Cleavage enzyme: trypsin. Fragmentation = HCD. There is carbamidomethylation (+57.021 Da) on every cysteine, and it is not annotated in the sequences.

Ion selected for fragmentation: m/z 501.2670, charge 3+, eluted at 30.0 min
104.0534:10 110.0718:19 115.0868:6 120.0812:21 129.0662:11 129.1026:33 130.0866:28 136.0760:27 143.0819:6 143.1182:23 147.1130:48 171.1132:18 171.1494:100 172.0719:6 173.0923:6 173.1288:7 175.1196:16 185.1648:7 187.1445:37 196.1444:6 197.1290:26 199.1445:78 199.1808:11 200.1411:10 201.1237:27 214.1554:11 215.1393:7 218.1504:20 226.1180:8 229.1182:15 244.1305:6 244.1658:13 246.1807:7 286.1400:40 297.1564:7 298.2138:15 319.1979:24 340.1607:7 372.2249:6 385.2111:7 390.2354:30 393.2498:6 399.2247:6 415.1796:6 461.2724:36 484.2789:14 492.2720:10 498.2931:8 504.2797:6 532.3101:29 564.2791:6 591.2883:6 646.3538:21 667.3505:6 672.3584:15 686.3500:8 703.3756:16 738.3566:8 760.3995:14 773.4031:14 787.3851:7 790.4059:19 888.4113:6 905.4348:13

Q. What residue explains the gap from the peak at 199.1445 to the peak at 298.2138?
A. Here the gap is 99.0693, a match for valine (V) with its residue mass of 99.0684.

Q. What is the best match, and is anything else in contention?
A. VVVADLDSGNAAATAK, probability 99%

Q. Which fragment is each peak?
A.
ion	m/z
internal AA-CO	115.0868
y1-H2O	129.1026
y1-NH3	130.0866
internal AA	143.0819
internal VA-CO	143.1182
y1	147.1130
internal VA	171.1132
a2	171.1494
internal GN	172.0719
internal AT	173.0923
b2	199.1445
y2-H2O	200.1411
y2-NH3	201.1237
y2	218.1504
internal AAT-H2O	226.1180
internal DL	229.1182
internal AAT	244.1305
internal VAD	286.1400
b3	298.2138
y3	319.1979
y4-H2O	372.2249
internal VVAD	385.2111
y4	390.2354
internal VADL	399.2247
y5	461.2724
b5	484.2789
y6	532.3101
y7	646.3538
y8-NH3	686.3500
y8	703.3756
y9	790.4059
y10-NH3	888.4113
y10	905.4348